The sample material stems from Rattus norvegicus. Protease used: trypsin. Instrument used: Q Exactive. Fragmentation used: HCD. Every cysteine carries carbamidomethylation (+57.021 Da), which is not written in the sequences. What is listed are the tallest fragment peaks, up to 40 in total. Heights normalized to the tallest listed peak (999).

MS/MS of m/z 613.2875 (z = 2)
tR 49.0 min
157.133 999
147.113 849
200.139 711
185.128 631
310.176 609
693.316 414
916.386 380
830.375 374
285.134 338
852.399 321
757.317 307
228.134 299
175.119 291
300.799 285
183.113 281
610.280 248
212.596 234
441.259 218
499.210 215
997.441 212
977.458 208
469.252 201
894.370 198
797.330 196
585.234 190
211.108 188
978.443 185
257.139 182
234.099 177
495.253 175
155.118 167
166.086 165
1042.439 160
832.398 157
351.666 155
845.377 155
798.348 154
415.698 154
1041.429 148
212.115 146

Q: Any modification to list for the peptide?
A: Yes, it carries oxidation on M5.

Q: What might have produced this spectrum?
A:
1. ALFHM[+15.9949]DNAYK 99%

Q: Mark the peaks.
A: y(1) 147.113; a(2) 157.133; b(2) 185.128; FH-CO internal 257.139; FH internal 285.134; y(2) 310.176; a(4) 441.259; b(4) 469.252; y(4) 495.253; y(5) 610.280; y(6)-CH4SO 693.316; y(6) 757.317; y(7)-CH4SO 830.375; b(7) 845.377; b(8)-CH4SO 852.399; y(7) 894.370; b(8) 916.386; y(8) 1041.429; y(8)+i 1042.439

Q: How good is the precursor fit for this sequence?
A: That is an error of +0.6 ppm, since the calculated m/z is 613.2871.

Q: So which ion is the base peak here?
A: What appears at m/z 157.133 is a(2), namely the first 2 residues (AL), charge 1+, minus CO.

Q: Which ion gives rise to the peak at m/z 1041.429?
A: The annotation at m/z 1041.429 is y(8), which stands for the last 8 residues (FHMDNAYK), charge 1+.

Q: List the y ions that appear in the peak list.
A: y1, y2, y4, y5, y6, y7 and y8.